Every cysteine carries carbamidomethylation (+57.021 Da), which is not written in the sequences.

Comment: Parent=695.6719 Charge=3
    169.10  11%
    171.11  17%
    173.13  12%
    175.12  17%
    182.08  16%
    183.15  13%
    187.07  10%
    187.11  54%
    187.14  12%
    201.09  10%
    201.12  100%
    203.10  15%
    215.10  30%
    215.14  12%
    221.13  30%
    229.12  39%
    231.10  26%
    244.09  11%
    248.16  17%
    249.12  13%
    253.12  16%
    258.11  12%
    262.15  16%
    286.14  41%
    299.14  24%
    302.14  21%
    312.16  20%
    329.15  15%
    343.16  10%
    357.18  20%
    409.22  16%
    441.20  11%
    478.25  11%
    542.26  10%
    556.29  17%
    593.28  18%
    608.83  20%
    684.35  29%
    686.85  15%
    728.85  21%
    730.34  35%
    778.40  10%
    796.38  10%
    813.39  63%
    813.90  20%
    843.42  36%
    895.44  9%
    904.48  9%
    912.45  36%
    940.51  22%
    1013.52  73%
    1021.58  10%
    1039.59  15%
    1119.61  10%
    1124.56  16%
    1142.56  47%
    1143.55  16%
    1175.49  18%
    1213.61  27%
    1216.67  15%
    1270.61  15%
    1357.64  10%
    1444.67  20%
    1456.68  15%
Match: DLTEAVN(deam)QAEGIIHDTETK, 0.95 or DLTEAVNQ(deam)AEGIIHDTETK, 0.05
The site of the modification is ambiguous.
Modified residues: deamidation on N7 | Chemical formula: C87H141N23O36 | Error: +1.4 ppm | Share of listed intensity explained: 44% | Bonds covered: 12 of 18 | Measured neutral mass: 2083.994 Da
Assigned peaks, taking the likeliest candidate: 201.12: a(2); 229.12: b(2); 248.16: y(2); 258.11: int AEG; 286.14: int AVN(deam); 302.14: int TEA; 312.16: b(3)-H2O; 329.15: int QAE; 343.16: int VN(deam)Q; 441.20: b(4)-H2O; 478.25: y(4); 593.28: y(5); 728.85: y(13)^2+; 730.34: y(6); 778.40: y(14)^2+; 813.90: y(15)^2+; 843.42: y(7); 1013.52: y(9); 1124.56: y(10)-H2O; 1142.56: y(10); 1213.61: y(11); 1456.68: y(13)

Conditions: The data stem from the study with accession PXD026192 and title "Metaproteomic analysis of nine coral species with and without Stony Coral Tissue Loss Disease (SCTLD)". Sample details: organism: Pseudodiploria clivosa; material: coral nubbin (tissue with skeleton). Cleavage enzyme: trypsin. Acquisition was done on Orbitrap Fusion Lumos.